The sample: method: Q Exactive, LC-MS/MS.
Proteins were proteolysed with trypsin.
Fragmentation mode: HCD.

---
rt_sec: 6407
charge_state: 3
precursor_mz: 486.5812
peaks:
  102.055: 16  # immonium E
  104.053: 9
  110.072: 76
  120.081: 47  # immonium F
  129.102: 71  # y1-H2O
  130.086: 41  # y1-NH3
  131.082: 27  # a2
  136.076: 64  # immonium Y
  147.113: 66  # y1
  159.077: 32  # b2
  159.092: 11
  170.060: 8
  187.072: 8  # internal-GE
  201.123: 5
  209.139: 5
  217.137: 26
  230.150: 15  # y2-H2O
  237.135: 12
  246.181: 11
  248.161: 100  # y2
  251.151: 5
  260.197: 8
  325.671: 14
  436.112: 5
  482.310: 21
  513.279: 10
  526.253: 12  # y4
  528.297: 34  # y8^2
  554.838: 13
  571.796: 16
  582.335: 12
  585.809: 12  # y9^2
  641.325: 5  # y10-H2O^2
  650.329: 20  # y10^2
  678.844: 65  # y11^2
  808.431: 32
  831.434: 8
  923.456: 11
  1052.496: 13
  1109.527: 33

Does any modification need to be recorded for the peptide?
Yes, deamidation on N4.

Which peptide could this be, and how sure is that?
TGEN[+0.9840]FRLIYDTK
Match confidence: 0.99

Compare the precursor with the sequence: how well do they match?
The expected m/z is 486.5805, making the error +1.3 ppm.

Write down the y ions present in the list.
y1, y2, y4, y8, y9, y10 and y11.

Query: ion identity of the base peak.
That's y2 at m/z 248.161, in other words the last 2 residues (TK), charge 1+.